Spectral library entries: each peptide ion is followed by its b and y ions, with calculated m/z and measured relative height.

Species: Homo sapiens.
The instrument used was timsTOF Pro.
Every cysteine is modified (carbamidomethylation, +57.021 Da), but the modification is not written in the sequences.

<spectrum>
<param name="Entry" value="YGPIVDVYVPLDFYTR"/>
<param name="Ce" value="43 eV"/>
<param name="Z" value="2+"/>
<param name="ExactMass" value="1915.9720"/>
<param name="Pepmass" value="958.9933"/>
<mz>221.092 318.145 431.229 439.230 530.297 586.298 645.324 701.325 744.393 814.409 907.456 911.462 1006.524 1010.531 1103.577 1173.594 1216.661 1272.662 1387.689 1486.758</mz>
<RelativeIntensity>16 31 27 19 60 20 30 17 39 14 47 100 21 20 14 43 15 11 11 13</RelativeIntensity>
<ann>"b2" "b3" "b4" "y3" "b5" "y4" "b6" "y5" "b7" "y6" "b8" "y7" "b9" "y8" "b10" "y9" "b11" "y10" "y11" "y12"</ann>
</spectrum>

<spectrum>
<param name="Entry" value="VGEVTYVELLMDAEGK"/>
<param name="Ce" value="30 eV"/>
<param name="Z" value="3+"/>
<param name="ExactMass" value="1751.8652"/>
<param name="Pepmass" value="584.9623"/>
<mz>286.140 333.177 385.208 404.214 438.728 486.256 519.241 634.316 649.319 650.281 748.388 763.365 876.450 877.430 990.514 1005.492 1104.561</mz>
<RelativeIntensity>89 47 79 48 83 34 65 35 91 72 100 91 46 67 28 17 44</RelativeIntensity>
<ann>"b3" "y3" "b4" "y4" "y8^2" "b5" "y5" "y11^2" "b6" "y6" "b7" "y7" "y8" "b8" "b9" "y9" "y10"</ann>
</spectrum>

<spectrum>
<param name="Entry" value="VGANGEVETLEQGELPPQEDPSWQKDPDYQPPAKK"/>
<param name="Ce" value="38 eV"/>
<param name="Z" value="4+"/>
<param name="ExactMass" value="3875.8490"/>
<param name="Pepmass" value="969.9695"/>
<mz>443.298 522.280 528.241 540.350 627.310 756.352 844.426 857.400 892.952 970.484 1099.527 1127.542 1176.069 1227.585 1232.611 1526.733</mz>
<RelativeIntensity>100 74 73 90 46 42 48 75 40 43 77 85 96 64 67 47</RelativeIntensity>
<ann>"y4" "y9^2" "b6" "y5" "b7" "b8" "y14^2" "b9" "y15^2" "b10" "b11" "y19^2" "y20^2" "b12" "y21^2" "b15"</ann>
</spectrum>

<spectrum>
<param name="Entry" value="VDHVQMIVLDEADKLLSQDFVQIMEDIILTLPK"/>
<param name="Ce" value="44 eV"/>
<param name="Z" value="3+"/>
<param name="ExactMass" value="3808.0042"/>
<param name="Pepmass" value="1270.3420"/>
<mz>244.166 352.162 357.250 451.230 458.297 579.289 684.465 710.329 823.413 912.576 995.532 1172.663 1198.612 1262.641 1319.183</mz>
<RelativeIntensity>41 37 34 34 51 60 25 37 100 31 35 20 51 26 40</RelativeIntensity>
<ann>"y2" "b3" "y3" "b4" "y4" "b5" "y6" "b6" "b7" "y8" "y17^2" "y20^2" "b21^2" "b22^2" "b23^2"</ann>
</spectrum>

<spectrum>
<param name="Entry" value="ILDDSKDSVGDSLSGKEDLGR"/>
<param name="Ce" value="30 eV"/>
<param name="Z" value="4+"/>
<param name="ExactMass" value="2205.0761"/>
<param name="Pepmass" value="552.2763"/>
<mz>342.202 345.224 359.198 394.195 431.225 460.251 487.245 531.283 544.261 573.270 588.796 589.294 617.307 666.841 710.357 717.389 745.354 767.871 774.410 831.918 861.442 874.415 875.434 932.948 974.527 990.461 1061.559 1232.564 1233.607</mz>
<RelativeIntensity>28 18 39 17 37 36 19 21 8 31 44 100 27 25 27 21 12 13 19 21 19 3 22 22 6 21 11 15 21</RelativeIntensity>
<ann>"b3" "y3" "y6^2" "b7^2" "y8^2" "y4" "b9^2" "y10^2" "b5" "b11^2" "y11^2" "y5" "y12^2" "y13^2" "y14^2" "y6" "b15^2" "y15^2" "y7" "y16^2" "y8" "b8" "y17^2" "y18^2" "y9" "y19^2" "y10" "b12" "y12"</ann>
</spectrum>

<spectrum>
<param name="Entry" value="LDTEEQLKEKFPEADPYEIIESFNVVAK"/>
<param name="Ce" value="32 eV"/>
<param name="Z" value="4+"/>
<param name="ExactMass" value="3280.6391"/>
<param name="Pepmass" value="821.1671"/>
<mz>317.218 416.287 503.782 530.330 588.251 677.398 681.351 716.310 754.903 764.430 794.399 829.394 887.431 893.473 1006.557 1017.489 1082.010 1086.531 1138.552 1195.094 1303.131 1361.695 1483.221</mz>
<RelativeIntensity>50 19 65 25 48 55 57 27 38 35 24 28 35 35 54 69 100 45 64 48 51 38 92</RelativeIntensity>
<ann>"y3" "y4" "y9^2" "y5" "b5" "y6" "b11^2" "b6" "y13^2" "y7" "b13^2" "b7" "b15^2" "y8" "y9" "b17^2" "b18^2" "b9" "b19^2" "b20^2" "b22^2" "b11" "b25^2"</ann>
</spectrum>